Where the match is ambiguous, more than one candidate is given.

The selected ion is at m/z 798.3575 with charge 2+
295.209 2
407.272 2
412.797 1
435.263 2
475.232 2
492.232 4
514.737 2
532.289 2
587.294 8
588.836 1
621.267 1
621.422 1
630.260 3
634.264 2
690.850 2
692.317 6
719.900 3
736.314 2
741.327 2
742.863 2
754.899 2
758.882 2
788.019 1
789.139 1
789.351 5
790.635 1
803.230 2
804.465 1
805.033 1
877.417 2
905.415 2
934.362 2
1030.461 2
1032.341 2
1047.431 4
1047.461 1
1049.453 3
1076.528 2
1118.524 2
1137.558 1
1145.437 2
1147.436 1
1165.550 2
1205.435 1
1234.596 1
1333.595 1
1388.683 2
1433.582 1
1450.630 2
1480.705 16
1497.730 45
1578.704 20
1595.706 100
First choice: [Acetyl]-AAAS[Phospho]PLRDC[Carbamidomethyl]QAWK - very likely
PTMs: acetylation on the N-terminus, phosphorylation on S4 and carbamidomethylation on C9
Calculated mass: 1594.6963 Da
Precursor mass error: +2.6 ppm
Matched intensity: 42%
Backbone bonds with an ion: 4 of 12
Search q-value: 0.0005
Source protein: Tetratricopeptide repeat protein 38 (TTC38, Q5R3I4)
Protein's organism: Homo sapiens
Observed mass: 1594.700 Da
Annotated peaks: 532.289 y4+, 692.317 y5+, 1076.528 y8+, 587.294 y9++, 1165.550 b11-H3PO4+, 1595.706 p+

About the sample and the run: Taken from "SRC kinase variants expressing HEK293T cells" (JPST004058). The sample comes from Homo sapiens. Conditions of this sample: strain: HEK293T; material: cell lysate; extract: TiO2 phosphopeptide enrichment. Digestion enzyme: trypsin.